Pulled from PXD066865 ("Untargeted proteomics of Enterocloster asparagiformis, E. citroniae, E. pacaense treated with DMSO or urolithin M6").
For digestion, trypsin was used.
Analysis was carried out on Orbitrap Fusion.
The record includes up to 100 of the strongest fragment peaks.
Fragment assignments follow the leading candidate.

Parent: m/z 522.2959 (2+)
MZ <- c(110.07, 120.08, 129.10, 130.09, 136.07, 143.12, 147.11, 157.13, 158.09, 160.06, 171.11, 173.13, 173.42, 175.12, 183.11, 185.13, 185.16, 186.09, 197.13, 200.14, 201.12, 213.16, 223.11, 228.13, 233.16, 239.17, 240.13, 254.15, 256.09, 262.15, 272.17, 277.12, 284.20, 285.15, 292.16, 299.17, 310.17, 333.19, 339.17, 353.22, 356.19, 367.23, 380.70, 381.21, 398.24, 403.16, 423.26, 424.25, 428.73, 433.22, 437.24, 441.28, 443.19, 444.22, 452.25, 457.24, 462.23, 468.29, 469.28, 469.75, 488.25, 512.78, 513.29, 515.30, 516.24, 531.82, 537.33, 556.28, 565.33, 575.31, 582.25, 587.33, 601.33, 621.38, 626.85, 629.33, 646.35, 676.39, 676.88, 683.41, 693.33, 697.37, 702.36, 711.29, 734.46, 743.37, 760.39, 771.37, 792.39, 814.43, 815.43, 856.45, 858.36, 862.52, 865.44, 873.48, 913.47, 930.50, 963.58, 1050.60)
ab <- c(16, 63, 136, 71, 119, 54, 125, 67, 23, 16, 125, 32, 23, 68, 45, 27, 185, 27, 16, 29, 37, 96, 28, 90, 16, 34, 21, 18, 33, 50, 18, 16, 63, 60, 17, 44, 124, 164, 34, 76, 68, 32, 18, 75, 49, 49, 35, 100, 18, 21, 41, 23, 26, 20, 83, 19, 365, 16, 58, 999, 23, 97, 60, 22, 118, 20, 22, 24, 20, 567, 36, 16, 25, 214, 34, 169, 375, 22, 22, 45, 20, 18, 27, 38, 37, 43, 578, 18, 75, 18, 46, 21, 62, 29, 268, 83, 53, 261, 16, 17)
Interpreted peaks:
- y_1 +R, 175.12
- y_2 +S, 262.15
- y_3 +A, 333.19
- y_4 +E, 462.23
- y_5 +L, 575.31
- y_6 +A, 646.35
- y_7 +N, 760.39
- y_7(2+), 380.70
- y_8 +L, 873.48
- y_8(2+), 437.24
- y_9 +G, 930.50
- b_2 +LG, 171.11
- b_3 +L, 284.20
- b_4 +N, 398.24
- b_5 +A, 469.28
- y_1-NH3, 158.09
- y_4-H2O, 444.22
- y_6-NH3, 629.33
- y_7-NH3, 743.37
- y_8-NH3, 856.45
- y_8-NH3(2+), 428.73
- y_9-NH3, 913.47
- y_9-NH3(2+), 457.24
- b_4-NH3, 381.21
- b_5-NH3, 452.25
- b_6-NH3, 565.33
- a_2, 143.12
- a_5, 441.28
- precursor-H2O(2+), 513.29
- internal-AL-CO, 157.13
- internal-AL, 185.13
- internal-NA, 186.09
- internal-LN-CO, 200.14
- internal-LN, 228.13
- internal-GLN, 285.15
- internal-LNA, 299.17
- internal-GLNA, 356.19
Interpretation: LGLNALEASR
Confidence: high, 99%
Other contenders: none found
Calculated mass: 1042.5771 Da; Share of listed intensity explained: 49%; Cleavages seen: 9 of 9; Precursor neutral mass: 1042.577 Da